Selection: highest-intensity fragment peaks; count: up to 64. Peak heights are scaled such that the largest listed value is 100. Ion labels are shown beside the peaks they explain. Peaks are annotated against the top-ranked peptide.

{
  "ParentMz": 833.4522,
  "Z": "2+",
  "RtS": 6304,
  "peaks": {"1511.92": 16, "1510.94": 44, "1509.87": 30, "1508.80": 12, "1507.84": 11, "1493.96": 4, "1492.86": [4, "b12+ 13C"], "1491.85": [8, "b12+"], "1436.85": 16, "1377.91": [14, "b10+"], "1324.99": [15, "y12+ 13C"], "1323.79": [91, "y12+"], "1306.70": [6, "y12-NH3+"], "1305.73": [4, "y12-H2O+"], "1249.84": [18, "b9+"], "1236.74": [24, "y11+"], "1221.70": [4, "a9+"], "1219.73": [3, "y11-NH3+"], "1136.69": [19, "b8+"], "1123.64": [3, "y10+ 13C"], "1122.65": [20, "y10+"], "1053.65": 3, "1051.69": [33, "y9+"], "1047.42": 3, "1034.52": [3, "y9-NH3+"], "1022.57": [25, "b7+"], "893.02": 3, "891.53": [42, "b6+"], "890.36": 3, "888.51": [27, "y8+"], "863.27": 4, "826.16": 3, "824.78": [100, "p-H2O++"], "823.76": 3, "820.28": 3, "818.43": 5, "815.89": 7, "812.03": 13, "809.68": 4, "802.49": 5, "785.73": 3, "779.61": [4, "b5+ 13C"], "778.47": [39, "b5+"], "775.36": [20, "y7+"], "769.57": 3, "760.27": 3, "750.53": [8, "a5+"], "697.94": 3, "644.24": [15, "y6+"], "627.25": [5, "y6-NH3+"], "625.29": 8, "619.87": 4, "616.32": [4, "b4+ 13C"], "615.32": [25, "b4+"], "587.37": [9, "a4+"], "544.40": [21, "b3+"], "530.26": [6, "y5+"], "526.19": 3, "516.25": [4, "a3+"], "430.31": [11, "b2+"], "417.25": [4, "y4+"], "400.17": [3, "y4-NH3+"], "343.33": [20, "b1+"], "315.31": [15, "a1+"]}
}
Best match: (tmt)-ISNAYLMNLQGGR
Confidence: confident, 99%
Mods: a TMT 6/10/11-plex tag on the N-terminus
Elemental formula: C69[13C]4H121N20[15N]O21S
Error: +1.6 ppm
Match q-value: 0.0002
Species: Paratrimastix pyriformis
Precursor neutral mass: 1664.890 Da
Residues whose order the peaks leave open: none

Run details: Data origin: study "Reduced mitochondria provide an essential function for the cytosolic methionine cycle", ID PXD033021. Sample origin: Paratrimastix pyriformis. The sample: material: cells; tmt channels: differential centrifugation subcellular fractions (LOPIT). The peptides result from digestion with trypsin. The instrument in this experiment was Orbitrap Fusion; ions were fragmented by CID. Low-resolution MS/MS; allow 0.5 m/z on fragment masses.